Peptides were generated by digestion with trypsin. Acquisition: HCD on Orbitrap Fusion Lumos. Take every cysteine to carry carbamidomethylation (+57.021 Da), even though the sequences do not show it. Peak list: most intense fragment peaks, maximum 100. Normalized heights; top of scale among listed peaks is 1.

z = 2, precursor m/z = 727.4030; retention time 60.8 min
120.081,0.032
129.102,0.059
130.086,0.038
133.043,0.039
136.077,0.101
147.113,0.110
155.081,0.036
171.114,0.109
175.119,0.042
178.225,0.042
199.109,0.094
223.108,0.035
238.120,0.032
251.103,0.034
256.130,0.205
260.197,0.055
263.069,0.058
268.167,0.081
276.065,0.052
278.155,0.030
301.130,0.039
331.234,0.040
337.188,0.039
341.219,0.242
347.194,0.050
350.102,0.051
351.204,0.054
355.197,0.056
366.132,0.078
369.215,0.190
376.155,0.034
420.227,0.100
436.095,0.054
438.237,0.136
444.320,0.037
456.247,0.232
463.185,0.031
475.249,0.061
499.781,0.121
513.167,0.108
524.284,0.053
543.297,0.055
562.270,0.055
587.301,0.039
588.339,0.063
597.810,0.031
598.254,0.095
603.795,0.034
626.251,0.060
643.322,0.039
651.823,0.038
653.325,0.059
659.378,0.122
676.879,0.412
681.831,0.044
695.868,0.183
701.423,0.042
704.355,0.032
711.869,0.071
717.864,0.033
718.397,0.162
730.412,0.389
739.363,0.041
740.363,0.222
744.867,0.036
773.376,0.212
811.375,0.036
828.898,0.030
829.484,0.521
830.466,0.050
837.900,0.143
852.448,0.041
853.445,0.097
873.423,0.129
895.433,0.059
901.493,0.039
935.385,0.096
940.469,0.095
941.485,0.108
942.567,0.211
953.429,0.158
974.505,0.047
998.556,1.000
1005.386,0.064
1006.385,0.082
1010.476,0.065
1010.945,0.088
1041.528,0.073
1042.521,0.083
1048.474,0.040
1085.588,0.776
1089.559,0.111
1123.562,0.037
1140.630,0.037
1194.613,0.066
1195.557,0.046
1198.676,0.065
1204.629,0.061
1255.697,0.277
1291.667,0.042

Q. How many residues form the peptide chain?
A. The peptide is 14 residues long.

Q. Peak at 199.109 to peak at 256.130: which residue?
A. The match is glycine (G): gap 57.021, residue mass 57.021.

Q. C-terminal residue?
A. Lysine [K].

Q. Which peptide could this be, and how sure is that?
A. TPGLSPAEEQLALK (prob. 0.99)

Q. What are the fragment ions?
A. 129.102 [y1-H2O], 130.086 [y1-NH3], 147.113 [y1], 155.081 [int. PG], 171.114 [a2], 199.109 [b2], 238.120 [b3-H2O], 256.130 [b3], 260.197 [y2], 268.167 [int. PGL], 331.234 [y3], 341.219 [a4], 351.204 [b4-H2O], 355.197 [int. PGLS], 369.215 [b4], 438.237 [b5-H2O], 444.320 [y4], 456.247 [b5], 499.781 [y9^2], 543.297 [y10^2], 676.879 [y13^2], 701.423 [y6], 718.397 [parent-H2O^2], 830.466 [y7], 901.493 [y8], 998.556 [y9], 1010.476 [b10], 1085.588 [y10], 1123.562 [b11], 1194.613 [b12], 1198.676 [y11], 1255.697 [y12]
Apparently also in the isolation window: YSDM[Oxidation]IVAAIQAEK (2+, m/z 727.87): 251.103 [b2], 347.194 [y3], 366.132 [b3], 513.167 [b4], 588.339 [y5], 626.251 [b5], 659.378 [y6], 730.412 [y7], 829.484 [y8], 942.567 [y9], 1204.629 [y11], 1291.667 [y12]